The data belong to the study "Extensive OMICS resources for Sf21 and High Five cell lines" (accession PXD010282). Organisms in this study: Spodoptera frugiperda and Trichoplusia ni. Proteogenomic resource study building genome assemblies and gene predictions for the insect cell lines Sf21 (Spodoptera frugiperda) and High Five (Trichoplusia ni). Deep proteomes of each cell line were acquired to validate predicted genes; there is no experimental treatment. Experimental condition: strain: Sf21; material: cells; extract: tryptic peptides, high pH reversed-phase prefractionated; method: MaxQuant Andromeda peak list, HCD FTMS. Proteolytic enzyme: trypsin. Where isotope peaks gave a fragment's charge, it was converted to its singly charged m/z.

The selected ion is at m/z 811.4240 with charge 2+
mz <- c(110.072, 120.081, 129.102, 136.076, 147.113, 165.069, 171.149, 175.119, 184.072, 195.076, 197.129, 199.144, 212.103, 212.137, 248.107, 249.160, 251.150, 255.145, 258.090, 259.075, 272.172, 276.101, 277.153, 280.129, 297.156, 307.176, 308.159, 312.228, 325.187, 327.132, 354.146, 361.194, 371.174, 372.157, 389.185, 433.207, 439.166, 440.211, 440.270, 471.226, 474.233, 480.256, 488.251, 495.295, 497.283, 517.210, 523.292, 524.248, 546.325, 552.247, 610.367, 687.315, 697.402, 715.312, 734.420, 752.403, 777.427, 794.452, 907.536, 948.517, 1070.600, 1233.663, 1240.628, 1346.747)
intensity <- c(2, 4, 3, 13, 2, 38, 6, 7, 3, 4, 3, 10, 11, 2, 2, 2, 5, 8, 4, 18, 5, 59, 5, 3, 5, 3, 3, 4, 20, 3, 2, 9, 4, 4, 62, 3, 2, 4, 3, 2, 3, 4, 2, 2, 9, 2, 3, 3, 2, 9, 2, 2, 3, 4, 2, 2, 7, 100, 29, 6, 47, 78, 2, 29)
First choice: M(+15.99)QIYYIPSLGPAPR
Confidence: confident, 99%
Modifications: oxidation on M1 | Calculated monoisotopic mass: 1620.8334 Da | Explained intensity: 80% | Bonds covered: 10 of 13 | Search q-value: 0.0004 | Species: Spodoptera frugiperda | Measured neutral mass: 1620.833 Da | Order taken from the database: M1-Q2, G10-A12
Fragment assignments:
136.076	immonium Y
175.119	y1
212.103	b2-CH4SO
248.107	a2
249.160	int IY-CO
255.145	y2-NH3
258.090	b2-H2O
259.075	b2-NH3
272.172	y2
276.101	b2
277.153	int IY
325.187	b3-CH4SO
327.132	int YY
361.194	a3
371.174	b3-H2O
372.157	b3-NH3
389.185	b3
480.256	y5-NH3
488.251	b4-CH4SO
497.283	y5
523.292	int PSLGPA
552.247	b4
610.367	y6
687.315	a5
697.402	y7
715.312	b5
777.427	y8-NH3
794.452	y8
907.536	y9
1070.600	y10
1233.663	y11
1346.747	y12